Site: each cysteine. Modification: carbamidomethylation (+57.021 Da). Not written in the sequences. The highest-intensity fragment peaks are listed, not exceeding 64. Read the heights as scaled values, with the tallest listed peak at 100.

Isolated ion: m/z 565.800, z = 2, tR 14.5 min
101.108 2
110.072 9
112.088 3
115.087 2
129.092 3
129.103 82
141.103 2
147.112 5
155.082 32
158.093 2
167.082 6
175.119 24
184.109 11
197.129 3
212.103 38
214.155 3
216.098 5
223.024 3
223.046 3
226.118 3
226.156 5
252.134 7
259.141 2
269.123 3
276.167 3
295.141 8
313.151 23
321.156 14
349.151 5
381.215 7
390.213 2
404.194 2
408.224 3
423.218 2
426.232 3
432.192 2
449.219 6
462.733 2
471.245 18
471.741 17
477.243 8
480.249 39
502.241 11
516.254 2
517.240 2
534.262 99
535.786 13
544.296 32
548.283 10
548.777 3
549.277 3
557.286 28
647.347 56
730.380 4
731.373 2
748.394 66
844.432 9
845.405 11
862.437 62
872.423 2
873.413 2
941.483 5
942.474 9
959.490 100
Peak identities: 175.12 [y1], 276.17 [y2], 390.21 [y3], 477.24 [y4], 534.26 [y5], 647.35 [y6], 748.39 [y7], 862.44 [y8], 959.49 [y9], 480.25 [y9^2+], 158.09 [y1-NH3], 259.14 [y2-NH3], 516.25 [y5-H2O], 517.24 [y5-NH3], 730.38 [y7-H2O], 731.37 [y7-NH3], 844.43 [y8-H2O], 845.41 [y8-NH3], 941.48 [y9-H2O], 471.25 [y9-H2O^2+], 252.13 [b2-NH3], 557.29 [p-NH3^2+], 184.11 [PN-CO internal], 212.10 [PN internal], 216.10 [NT internal], 295.14 [PNT-H2O internal], 313.15 [PNT internal], 426.23 [PNTL internal], 101.11 [K immonium], 112.09 [R-NH3 immonium]
Match: [Carbamyl]-KPNTLGSNTR
Confidence: near certain
Next best: none found
Mods: carbamylation on the N-terminus; Formula: C45H79N17O17; Monoisotopic mass: 1129.5840 Da; Explained intensity: 68%; Bonds covered: 9 of 9; Measured neutral mass: 1129.585 Da

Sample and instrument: The biological source of the sample is Homo sapiens. Conditions of this sample: material: liver tissue; method: LC-MS/MS, Q Exactive HF. Proteins were proteolysed with trypsin. Fragmented by HCD.